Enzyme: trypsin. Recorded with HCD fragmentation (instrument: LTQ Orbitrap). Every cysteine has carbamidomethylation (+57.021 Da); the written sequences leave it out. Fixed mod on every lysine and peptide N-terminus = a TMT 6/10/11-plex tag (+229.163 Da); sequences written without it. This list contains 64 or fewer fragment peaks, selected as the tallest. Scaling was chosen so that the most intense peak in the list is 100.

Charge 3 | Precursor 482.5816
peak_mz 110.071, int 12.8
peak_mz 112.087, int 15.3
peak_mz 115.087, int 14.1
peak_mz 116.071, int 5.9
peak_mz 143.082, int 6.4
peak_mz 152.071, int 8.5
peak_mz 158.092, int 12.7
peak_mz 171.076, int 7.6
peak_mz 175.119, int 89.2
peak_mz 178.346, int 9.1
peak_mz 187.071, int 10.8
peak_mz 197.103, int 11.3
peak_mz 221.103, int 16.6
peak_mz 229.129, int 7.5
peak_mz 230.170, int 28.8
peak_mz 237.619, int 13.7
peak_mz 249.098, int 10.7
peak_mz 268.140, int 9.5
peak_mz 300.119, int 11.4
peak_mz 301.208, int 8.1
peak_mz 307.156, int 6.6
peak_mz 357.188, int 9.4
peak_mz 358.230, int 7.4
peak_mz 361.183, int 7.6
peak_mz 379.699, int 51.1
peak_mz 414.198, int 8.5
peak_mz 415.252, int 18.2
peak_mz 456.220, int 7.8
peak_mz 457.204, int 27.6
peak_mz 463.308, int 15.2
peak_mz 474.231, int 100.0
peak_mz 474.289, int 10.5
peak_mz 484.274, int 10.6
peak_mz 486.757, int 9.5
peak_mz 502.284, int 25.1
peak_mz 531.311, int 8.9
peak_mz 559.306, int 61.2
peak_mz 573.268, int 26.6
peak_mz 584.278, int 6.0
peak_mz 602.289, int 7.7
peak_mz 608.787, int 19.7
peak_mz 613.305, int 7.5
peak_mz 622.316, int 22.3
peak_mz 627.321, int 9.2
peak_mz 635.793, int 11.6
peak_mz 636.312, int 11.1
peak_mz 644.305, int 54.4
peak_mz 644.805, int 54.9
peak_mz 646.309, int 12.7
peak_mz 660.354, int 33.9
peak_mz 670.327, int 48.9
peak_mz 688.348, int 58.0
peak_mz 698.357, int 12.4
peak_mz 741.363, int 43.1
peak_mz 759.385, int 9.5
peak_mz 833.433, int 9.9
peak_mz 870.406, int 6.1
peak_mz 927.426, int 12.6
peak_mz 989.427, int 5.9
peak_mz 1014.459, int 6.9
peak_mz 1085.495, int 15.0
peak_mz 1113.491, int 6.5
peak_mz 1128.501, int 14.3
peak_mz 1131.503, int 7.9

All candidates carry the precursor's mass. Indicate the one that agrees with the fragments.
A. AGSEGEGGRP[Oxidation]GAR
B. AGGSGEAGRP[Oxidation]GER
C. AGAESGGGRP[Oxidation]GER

(B)
Matched b and y fragment ions: 5 for A, 15 for B and 10 for C.

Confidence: 90%
Peak labels:
ion	m/z
y(1)	175.119
y(3)	361.183
y(4)	474.231
y(4)(2+)	237.619
y(7)(2+)	379.699
y(12)(2+)	573.268
b(1)	301.208
b(2)	358.230
b(3)	415.252
b(4)	502.284
b(5)	559.306
b(6)	688.348
b(7)	759.385
b(9)(2+)	486.757
b(12)(2+)	636.312
y(1)-NH3	158.092
y(4)-H2O	456.220
y(4)-NH3	457.204
y(5)-NH3	613.305
y(5)-NH3(2+)	307.156
y(8)-NH3	870.406
y(9)-NH3	927.426
y(10)-NH3	1014.459
y(12)-NH3	1128.501
b(4)-H2O	484.274
a(4)	474.289
a(5)	531.311
a(6)	660.354
int P[Oxidation]G-CO	143.082
int P[Oxidation]G	171.076
int GE	187.071
int P[Oxidation]GE	300.119
imm(R-NH3)	112.087
whole tag	230.170